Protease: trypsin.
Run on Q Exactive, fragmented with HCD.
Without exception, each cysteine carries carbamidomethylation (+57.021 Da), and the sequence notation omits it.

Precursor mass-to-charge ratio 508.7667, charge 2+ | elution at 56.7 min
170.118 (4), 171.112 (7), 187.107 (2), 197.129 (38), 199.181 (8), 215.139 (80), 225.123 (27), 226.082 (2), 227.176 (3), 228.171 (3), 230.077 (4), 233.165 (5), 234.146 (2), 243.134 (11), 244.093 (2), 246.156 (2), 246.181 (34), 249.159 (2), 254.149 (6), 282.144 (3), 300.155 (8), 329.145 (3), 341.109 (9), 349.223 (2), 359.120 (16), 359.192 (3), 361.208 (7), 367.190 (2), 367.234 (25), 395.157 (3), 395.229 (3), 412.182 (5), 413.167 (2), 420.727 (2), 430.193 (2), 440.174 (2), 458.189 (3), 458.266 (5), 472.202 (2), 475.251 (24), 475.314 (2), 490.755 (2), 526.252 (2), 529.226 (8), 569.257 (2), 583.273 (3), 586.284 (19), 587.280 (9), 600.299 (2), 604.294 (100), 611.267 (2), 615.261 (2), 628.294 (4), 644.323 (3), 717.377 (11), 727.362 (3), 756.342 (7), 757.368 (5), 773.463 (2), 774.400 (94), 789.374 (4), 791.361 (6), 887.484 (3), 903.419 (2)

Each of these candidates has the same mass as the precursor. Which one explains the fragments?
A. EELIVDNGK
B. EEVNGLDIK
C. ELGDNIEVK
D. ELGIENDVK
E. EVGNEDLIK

Result: D, ELGIENDVK. Matched b and y ions: 1 for A, 3 for B, 8 for C, 10 for D and 2 for E.

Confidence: very strong, 99%
Interpreted peaks: 246.18: y(2) | 361.21: y(3) | 475.25: y(4) | 604.29: y(5) | 717.38: y(6) | 359.19: y(6)²⁺ | 774.40: y(7) | 887.48: y(8) | 243.13: b(2) | 300.16: b(3) | 228.17: y(2)-H2O | 586.28: y(5)-H2O | 757.37: y(7)-NH3 | 225.12: b(2)-H2O | 282.14: b(3)-H2O | 395.23: b(4)-H2O | 215.14: a(2) | 171.11: int LG | 226.08: int EN-H2O | 230.08: int ND | 244.09: int EN | 329.15: int NDV | 341.11: int END-H2O | 359.12: int END | 458.19: int ENDV | 472.20: int IEND